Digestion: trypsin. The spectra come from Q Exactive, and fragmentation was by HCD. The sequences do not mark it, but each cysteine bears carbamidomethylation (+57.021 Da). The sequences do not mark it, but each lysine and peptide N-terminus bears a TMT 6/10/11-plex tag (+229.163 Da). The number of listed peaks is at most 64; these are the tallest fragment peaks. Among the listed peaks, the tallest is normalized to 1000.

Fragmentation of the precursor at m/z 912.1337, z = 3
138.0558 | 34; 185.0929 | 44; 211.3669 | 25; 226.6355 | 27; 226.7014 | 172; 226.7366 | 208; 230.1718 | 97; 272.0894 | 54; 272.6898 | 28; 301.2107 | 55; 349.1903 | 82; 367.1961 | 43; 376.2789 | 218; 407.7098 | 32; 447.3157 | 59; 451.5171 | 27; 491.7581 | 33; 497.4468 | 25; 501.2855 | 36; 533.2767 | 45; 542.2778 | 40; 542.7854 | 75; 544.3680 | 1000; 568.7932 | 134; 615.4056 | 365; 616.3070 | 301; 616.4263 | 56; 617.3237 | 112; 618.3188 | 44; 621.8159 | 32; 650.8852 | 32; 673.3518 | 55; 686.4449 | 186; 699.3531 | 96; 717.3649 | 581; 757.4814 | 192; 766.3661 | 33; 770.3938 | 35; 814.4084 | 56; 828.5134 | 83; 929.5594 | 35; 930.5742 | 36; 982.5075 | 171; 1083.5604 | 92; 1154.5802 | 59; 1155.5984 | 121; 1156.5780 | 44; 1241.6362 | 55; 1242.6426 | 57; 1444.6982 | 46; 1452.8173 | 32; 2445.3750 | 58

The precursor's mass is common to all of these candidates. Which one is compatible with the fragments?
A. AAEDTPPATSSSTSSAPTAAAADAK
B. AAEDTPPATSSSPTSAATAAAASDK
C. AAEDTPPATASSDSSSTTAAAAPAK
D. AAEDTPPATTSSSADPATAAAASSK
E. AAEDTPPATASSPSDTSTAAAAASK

Option: C; peptide: AAEDTPPATASSDSSSTTAAAAPAK.

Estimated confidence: 0.90
Assignments:
* 376.2789 = y1
* 447.3157 = y2
* 544.3680 = y3
* 272.6898 = y3^2
* 615.4056 = y4
* 686.4449 = y5
* 757.4814 = y6
* 828.5134 = y7
* 929.5594 = y8
* 301.2107 = b1
* 501.2855 = b3
* 616.3070 = b4
* 717.3649 = b5
* 814.4084 = b6
* 982.5075 = b8
* 1083.5604 = b9
* 1154.5802 = b10
* 1241.6362 = b11
* 699.3531 = b5-H2O
* 367.1961 = int TPPA
* 230.1718 = tag ion
* 930.5742 = y8 isotope
* 1242.6426 = b11 isotope